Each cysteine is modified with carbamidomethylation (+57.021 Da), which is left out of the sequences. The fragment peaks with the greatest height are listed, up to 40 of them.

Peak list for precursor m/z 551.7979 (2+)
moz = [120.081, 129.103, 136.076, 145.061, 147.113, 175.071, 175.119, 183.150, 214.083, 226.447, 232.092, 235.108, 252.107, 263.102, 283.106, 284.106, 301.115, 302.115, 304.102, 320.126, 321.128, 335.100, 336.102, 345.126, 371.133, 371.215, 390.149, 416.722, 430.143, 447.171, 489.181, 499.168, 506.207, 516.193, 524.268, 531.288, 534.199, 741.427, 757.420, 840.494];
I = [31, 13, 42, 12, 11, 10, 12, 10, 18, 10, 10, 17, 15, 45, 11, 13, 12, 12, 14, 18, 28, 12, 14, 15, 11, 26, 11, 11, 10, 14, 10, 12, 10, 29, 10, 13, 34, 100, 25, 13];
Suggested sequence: FDVPINLER
Conf.: 98%
Molecular formula: C50H79N13O15
Mass error: -0.6 ppm
Share of listed intensity explained: 35%
Bonds covered: 4 of 8
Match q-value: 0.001
Order not shown by the fragments: F1-D2, P4-I5, N6-E8
Interpreted peaks:
| m/z | ion |
|---|---|
| 120.081 | Imm-F |
| 175.119 | y1 |
| 235.108 | a2 |
| 263.102 | b2 |
| 371.215 | y6++ |
| 531.288 | y4 |
| 741.427 | y6 |
| 840.494 | y7 |

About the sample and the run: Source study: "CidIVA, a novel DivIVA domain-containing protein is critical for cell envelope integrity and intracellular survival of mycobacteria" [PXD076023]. FLAG immunoprecipitation from cell lysates; reduction with TCEP, alkylation with iodoacetamide, trypsin digestion 16 h at 37 °C, C18 cleanup; LC-MS/MS on Orbitrap, Proteome Discoverer results. Sample details: organism: Mycobacterium smegmatis; material: cell lysate immunoprecipitate; treatment: anti-FLAG pull-down; time: 12 h growth. Enzyme: trypsin. Acquired on orbitrap with HCD.